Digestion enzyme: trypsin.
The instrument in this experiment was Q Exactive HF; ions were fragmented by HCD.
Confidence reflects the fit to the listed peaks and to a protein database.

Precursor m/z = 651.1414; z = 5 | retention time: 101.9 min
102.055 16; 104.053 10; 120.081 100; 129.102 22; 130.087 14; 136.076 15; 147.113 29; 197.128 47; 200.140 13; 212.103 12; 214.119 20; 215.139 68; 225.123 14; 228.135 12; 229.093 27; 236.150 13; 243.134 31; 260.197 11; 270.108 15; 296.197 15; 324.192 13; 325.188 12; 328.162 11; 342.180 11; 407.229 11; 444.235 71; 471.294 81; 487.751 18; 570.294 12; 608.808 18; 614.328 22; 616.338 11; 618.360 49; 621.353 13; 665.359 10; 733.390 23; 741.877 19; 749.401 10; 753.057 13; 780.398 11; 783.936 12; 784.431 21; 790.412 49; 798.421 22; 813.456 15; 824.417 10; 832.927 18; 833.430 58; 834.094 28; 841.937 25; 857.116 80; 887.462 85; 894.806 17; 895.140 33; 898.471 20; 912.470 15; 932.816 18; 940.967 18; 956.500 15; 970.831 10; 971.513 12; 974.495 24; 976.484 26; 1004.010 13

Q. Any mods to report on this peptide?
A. No reportable modification.

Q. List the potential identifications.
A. {"ELVNNLAEIYGRIEREHQISPGDFPNLK": 0.99}

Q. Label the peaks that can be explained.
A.
mz,ion
102.055,a1
120.081,imm. F
129.102,y1-H2O
130.087,y1-NH3
136.076,imm. Y
147.113,y1
200.140,int NL-CO
212.103,int PN
214.119,int VN
215.139,a2
225.123,b2-H2O
228.135,int NL
229.093,int NN
236.150,y4++
243.134,b2
260.197,y2
270.108,int PGD
324.192,b3-H2O
325.188,int PNL
328.162,int VNN
444.235,y8++
471.294,y4
487.751,y9++
570.294,b5
618.360,y5
665.359,b6-H2O
733.390,y6
790.412,y7
833.430,y21+++
857.116,y22+++
887.462,y8
894.806,y23+++
895.140,y23+++ isotope
932.816,y24+++
970.831,y25+++
974.495,y9

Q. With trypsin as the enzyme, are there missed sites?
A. The peptide has 2, after R12 and R15.

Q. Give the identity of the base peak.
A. m/z: 120.081 | Ion: imm. F | Description: the immonium ion of phenylalanine

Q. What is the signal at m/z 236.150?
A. For m/z 236.150, the assignment is y4++: the last 4 residues (PNLK), charge 2+.